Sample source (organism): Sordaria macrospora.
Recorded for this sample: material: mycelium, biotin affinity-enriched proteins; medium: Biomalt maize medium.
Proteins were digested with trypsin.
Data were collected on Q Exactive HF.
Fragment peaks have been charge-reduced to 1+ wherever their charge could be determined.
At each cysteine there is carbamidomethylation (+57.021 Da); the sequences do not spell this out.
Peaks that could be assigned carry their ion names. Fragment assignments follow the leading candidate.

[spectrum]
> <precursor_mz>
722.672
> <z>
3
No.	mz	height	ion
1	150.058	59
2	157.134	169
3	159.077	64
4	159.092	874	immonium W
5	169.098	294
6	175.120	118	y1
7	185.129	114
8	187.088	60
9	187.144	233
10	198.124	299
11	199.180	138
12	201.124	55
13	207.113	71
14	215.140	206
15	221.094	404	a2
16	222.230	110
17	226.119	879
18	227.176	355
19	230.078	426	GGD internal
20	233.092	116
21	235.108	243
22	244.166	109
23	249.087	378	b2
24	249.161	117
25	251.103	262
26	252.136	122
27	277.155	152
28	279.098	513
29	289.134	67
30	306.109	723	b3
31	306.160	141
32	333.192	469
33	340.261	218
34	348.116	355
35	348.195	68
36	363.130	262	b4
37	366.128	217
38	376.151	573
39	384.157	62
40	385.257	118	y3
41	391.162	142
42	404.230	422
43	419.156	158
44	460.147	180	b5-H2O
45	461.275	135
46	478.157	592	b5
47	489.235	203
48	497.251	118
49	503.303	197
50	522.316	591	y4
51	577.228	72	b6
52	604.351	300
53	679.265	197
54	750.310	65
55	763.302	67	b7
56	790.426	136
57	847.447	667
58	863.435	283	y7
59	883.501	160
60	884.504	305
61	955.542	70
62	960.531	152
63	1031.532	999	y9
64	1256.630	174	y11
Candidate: [Formyl]-GYGGDVWFPQPAPEDHPLR - highly likely
Mods: formylation on the N-terminus | Matched intensity: 38% | Bond coverage: 12 of 18 | Source protein: Formate dehydrogenase (SMACR_02657, A0A8S9A2M9) | Residues: 352-370 | Protein's organism: Sordaria macrospora